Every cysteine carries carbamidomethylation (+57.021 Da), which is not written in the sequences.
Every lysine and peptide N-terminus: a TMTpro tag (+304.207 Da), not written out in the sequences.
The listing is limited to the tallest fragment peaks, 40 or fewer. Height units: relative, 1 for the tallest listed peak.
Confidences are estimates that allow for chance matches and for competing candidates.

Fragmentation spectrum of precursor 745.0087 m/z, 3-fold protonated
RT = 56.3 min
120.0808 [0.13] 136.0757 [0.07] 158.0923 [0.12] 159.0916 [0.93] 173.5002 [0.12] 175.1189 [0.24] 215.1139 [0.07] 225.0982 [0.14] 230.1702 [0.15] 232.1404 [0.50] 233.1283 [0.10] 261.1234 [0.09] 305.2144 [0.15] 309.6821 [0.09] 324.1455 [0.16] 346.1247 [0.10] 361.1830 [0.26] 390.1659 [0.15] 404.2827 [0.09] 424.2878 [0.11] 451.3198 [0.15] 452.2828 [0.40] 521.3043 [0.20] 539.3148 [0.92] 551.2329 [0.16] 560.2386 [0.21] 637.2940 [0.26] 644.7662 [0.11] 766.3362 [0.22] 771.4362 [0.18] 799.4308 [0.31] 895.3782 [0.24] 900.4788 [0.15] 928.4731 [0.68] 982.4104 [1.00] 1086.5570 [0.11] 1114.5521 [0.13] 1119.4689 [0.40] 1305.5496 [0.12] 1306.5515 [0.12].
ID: FSPYEWHSEEFEEGR
Confidence: 99%
Other candidates: none found
Mods: only the fixed ones | Formula: C96[13C]7H138N22[15N]2O32 | Precursor mass error: -1.9 ppm | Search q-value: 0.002 | Protein match: Glutamate receptor 1 (Gria1, P19490) | Protein positions: 560-574 | Protein's organism: Rattus norvegicus | Neutral mass: 2232.004 Da
Matched peaks: 982.4104 (y8), 159.0916 (W immonium), 539.3148 (b2), 928.4731 (b5), 232.1404 (y2), 1119.4689 (y9), 452.2828 (b1), 799.4308 (b4), 361.1830 (y3), 637.2940 (y5), 175.1189 (y1), 895.3782 (y7), 766.3362 (y6), 560.2386 (y9^2), 521.3043 (b2-H2O), 771.4362 (a4), 551.2329 (y9-H2O^2), 324.1455 (int WH), 900.4788 (a5), 305.2144 (cleaved tag), 390.1659 (int PYE), 225.0982 (int HS), 120.0808 (F immonium), 1114.5521 (b6), 158.0923 (y1-NH3), 1306.5515 (y10 13C), 1305.5496 (y10), 644.7662 (y10-NH3^2), 424.2878 (a1), 1086.5570 (a6), 346.1247 (int SEE), 233.1283 (int PY-CO), 261.1234 (int PY), 136.0757 (Y immonium), 215.1139 (y2-NH3)

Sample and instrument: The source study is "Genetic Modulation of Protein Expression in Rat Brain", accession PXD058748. The biological material was derived from Rattus norvegicus. Proteolytic enzyme: trypsin. The peptide ions were fragmented by HCD; the mass spectrometer was Orbitrap Fusion.